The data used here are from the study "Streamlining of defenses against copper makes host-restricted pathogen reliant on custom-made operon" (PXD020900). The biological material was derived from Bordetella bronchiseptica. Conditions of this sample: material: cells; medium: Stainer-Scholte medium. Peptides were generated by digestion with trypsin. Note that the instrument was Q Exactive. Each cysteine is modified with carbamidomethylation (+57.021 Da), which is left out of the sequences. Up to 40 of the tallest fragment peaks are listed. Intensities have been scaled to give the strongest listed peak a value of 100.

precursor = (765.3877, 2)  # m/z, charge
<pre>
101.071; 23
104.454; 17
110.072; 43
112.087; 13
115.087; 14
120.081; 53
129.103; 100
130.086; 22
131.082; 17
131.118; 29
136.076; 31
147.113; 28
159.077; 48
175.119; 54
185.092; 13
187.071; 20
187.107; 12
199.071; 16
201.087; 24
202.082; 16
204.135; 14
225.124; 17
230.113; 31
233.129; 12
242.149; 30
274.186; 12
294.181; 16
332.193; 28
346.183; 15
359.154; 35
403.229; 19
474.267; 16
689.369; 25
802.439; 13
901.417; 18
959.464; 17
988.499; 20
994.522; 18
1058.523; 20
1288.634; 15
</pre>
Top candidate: SAAEIVM(ox)TELHAGGK
How sure: 0.99
Elemental formula: C64H108N18O23S
Error: +3.5 ppm
Backbone bonds with an ion: 8 of 14
Organism: Bordetella bronchiseptica
Observed mass: 1528.761 Da
Residues the ladder does not order: S1-A2, M7-H11, A12-G13
Peak labels: 129.10: y1-H2O, 159.08: b2, 110.07: immonium H, 359.15: b4, 230.11: b3, 147.11: y1, 332.19: y4, 130.09: y1-NH3, 1058.52: y10, 959.46: y9, 131.08: a2, 204.14: y2, 187.11: y2-NH3
Probably mixed in: LQSNVDALSQAAGAGK/2 at m/z 765.40, with 242.15: b2, 403.23: y5, 474.27: y6, 802.44: y9, 988.50: y11